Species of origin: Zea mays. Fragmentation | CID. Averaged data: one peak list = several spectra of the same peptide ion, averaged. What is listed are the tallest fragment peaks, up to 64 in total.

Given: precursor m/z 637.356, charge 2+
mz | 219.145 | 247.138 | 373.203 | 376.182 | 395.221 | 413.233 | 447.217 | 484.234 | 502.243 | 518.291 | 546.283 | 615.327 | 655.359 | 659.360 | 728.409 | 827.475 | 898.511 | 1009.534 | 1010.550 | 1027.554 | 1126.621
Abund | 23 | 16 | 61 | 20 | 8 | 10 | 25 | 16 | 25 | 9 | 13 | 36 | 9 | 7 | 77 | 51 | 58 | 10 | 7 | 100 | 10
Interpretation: FVEAVLLEPEK (almost certain, 99%)
Modified residues: none
Formula: C60H96N12O18
Cleavages seen: 8 of 10
Interpreted peaks: 219.15 = a2, 247.14 = b2, 373.20 = y3, 376.18 = b3, 413.23 = int EAVL, 447.22 = b4, 484.23 = y4-18, 502.24 = y4, 518.29 = a5, 546.28 = b5, 615.33 = y5, 659.36 = b6, 728.41 = y6, 827.48 = y7, 898.51 = y8, 1009.53 = y9-18, 1010.55 = y9-18 13C, 1027.55 = y9, 1126.62 = y10